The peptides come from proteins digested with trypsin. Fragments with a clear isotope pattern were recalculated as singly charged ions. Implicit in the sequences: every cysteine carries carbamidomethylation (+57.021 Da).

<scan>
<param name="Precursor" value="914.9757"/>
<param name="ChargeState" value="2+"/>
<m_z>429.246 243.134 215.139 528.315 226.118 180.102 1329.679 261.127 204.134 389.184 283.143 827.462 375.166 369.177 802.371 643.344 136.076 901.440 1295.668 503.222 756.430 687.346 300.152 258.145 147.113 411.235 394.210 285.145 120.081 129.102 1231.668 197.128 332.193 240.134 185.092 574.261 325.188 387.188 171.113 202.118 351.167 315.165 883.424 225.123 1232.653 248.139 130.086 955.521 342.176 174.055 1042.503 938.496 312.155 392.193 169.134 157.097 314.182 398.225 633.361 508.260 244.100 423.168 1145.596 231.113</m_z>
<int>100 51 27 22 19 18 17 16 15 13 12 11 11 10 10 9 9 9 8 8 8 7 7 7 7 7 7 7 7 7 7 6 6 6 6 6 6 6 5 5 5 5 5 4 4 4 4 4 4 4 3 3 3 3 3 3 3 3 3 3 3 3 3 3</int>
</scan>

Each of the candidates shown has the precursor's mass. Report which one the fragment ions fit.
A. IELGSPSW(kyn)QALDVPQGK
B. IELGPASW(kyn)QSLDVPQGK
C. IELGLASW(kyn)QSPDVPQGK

Result: A, IELGSPSW(kyn)QALDVPQGK.

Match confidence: fairly high, 90%
Assignments: y1-H2O at 129.102, y1-NH3 at 130.086, y1 at 147.113, internal SP-CO at 157.097, internal VP-CO at 169.134, internal LG at 171.113, internal SP at 185.092, internal VP at 197.128, y2 at 204.134, a2 at 215.139, b2-H2O at 225.123, internal PQ at 226.118, internal LGS-H2O at 240.134, b2 at 243.134, internal LGS at 258.145, internal PQG at 283.143, internal DVP at 312.155, y3-H2O at 314.182, y3-NH3 at 315.165, internal VPQ at 325.188, y3 at 332.193, internal PSW(kyn) at 375.166, internal ELGS at 387.188, y4-H2O at 411.235, y4 at 429.246, internal PSW(kyn)Q at 503.222, y5 at 528.315, internal PSW(kyn)QA at 574.261, y6 at 643.344, internal PSW(kyn)QAL at 687.346, y7 at 756.430, y8 at 827.462, y9-NH3 at 938.496, y9 at 955.521, y10 at 1145.596, y12 at 1329.679